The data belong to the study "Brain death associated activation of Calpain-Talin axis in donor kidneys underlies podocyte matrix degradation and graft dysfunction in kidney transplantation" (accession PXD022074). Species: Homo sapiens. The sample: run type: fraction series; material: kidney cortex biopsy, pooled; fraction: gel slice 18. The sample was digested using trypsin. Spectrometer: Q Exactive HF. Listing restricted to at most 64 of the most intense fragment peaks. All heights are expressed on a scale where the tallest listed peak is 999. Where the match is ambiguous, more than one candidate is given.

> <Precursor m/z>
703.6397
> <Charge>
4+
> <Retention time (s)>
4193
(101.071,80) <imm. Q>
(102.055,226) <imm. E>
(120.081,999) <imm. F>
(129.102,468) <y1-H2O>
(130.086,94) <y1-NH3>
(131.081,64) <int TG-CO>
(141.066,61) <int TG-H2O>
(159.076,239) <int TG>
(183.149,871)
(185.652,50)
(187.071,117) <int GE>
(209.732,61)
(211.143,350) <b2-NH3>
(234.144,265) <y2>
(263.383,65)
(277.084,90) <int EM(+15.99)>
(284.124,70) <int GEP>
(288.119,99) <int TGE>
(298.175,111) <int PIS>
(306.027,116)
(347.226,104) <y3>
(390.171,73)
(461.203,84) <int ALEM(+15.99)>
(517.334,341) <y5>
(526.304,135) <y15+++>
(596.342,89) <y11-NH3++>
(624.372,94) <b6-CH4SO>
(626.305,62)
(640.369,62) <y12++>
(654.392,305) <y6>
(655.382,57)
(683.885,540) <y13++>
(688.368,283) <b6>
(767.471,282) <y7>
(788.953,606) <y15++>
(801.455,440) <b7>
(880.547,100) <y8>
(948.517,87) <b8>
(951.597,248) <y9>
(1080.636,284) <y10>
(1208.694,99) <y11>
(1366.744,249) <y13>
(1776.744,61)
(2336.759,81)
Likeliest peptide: KVALEM(+15.99)LFTGEPISAQEALLHGLLSK
Conf.: secure, 99%
Calculated mass: 2810.5252 Da | Matched intensity: 84% | Backbone bonds with an ion: 15 of 25 | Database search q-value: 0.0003 | Protein match: Enoyl-CoA hydratase domain-containing protein 3, mitochondrial (ECHDC3, Q96DC8) | Location: 197-222 | Taxon: Homo sapiens | Precursor neutral mass: 2810.530 Da